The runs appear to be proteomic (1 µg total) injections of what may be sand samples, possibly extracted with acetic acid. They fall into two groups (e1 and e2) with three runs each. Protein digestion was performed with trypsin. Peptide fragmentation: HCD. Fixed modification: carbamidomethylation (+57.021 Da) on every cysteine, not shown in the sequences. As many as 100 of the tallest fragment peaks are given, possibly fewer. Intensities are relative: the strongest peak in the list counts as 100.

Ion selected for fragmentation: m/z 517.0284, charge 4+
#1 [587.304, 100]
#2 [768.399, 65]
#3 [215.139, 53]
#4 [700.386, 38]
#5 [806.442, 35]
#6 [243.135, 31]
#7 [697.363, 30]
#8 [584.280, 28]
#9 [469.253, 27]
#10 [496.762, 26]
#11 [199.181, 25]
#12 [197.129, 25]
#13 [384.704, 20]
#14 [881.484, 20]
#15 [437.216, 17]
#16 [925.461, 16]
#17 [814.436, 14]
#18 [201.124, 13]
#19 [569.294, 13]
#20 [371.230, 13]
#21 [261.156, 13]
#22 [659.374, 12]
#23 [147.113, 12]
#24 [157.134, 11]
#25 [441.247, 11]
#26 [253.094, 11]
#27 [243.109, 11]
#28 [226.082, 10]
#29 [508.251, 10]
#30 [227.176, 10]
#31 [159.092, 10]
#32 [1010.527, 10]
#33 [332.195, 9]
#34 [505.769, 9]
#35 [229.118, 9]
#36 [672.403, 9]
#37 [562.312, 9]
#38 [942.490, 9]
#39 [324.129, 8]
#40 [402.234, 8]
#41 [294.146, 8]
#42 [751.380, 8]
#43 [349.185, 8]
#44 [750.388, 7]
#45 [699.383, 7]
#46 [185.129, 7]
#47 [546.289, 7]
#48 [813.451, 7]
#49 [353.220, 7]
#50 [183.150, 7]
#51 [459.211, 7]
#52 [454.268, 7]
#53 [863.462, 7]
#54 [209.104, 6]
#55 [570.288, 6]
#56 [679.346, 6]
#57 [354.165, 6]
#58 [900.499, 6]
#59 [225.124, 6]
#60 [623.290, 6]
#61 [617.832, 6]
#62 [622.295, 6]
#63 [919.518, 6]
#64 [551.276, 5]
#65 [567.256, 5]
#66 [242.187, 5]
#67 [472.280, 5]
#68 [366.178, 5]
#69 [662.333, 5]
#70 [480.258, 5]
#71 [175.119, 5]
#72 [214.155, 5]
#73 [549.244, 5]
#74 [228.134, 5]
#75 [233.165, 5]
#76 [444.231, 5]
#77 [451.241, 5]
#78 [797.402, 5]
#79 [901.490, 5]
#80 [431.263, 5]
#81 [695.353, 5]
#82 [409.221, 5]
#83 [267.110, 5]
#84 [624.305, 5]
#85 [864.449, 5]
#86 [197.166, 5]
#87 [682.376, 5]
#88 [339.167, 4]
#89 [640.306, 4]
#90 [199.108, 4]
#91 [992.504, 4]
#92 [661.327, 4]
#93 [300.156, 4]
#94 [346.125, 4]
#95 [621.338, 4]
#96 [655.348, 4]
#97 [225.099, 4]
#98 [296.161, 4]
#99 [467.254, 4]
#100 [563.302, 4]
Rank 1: KLETDINQLEIALDHANK [very high]
Monoisotopic mass: 2064.0851 Da | Bond coverage: 16 of 17 | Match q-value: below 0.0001
Peak labels:
m/z 147.113: y1
m/z 157.134: IA-CO internal
m/z 185.129: IA internal
m/z 201.124: DI-CO internal
m/z 209.104: HA internal
m/z 215.139: LE-CO internal
m/z 225.099: DH-CO internal
m/z 225.124: LE-H2O internal
m/z 228.134: IN internal
m/z 229.118: DI internal
m/z 242.187: b2
m/z 243.109: NQ internal
m/z 243.135: LE internal
m/z 253.094: DH internal
m/z 261.156: y2
m/z 300.156: ALD internal
m/z 324.129: DHA internal
m/z 332.195: y3
m/z 346.125: ETD internal
m/z 349.185: y6(2+)
m/z 353.220: b3-H2O
m/z 366.178: LDH internal
m/z 371.230: b3
m/z 384.704: y7(2+)
m/z 437.216: ALDH internal
m/z 441.247: y8(2+)
m/z 451.241: y4-H2O
m/z 454.268: b4-H2O
m/z 459.211: LETD internal
m/z 469.253: y4
m/z 472.280: b4
m/z 496.762: y9-H2O(2+)
m/z 505.769: y9(2+)
m/z 562.312: y10(2+)
m/z 567.256: y5-NH3
m/z 569.294: b5-H2O
m/z 584.280: y5
m/z 587.304: b5
m/z 617.832: y11-NH3(2+)
m/z 679.346: y6-H2O
m/z 682.376: b6-H2O
m/z 697.363: y6
m/z 700.386: b6
m/z 750.388: y7-H2O
m/z 751.380: y7-NH3
m/z 768.399: y7
m/z 814.436: b7
m/z 881.484: y8
m/z 925.461: b8-NH3
m/z 942.490: b8
m/z 1010.527: y9
Probable second peptide in the scan: LLFLDNGIK (2+), giving b2 227.176, y4 431.263, y5 546.289, y6 659.374, y7 806.442